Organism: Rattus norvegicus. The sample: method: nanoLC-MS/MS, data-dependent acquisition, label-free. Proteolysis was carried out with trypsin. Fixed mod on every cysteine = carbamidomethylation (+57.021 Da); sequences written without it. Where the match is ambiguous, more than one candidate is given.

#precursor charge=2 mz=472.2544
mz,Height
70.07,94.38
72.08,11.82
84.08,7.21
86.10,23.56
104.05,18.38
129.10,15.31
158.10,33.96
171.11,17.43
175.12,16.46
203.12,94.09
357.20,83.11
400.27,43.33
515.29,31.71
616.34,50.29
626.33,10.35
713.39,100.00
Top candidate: MVPTDKPR, firm, 99%
Modifications: none | Error: -1.5 ppm | Matched intensity: 85% | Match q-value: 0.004 | Taxon: Rattus norvegicus | Specificity: one end was not made by the enzyme
Interpreted peaks: 70.07 imm(P) | 72.08 imm(V) | 84.08 imm(K-NH3) | 104.05 imm(M) | 175.12 y(1) | 203.12 a(2) | 357.20 y(6)^2 | 400.27 y(3) | 515.29 y(4) | 616.34 y(5) | 713.39 y(6)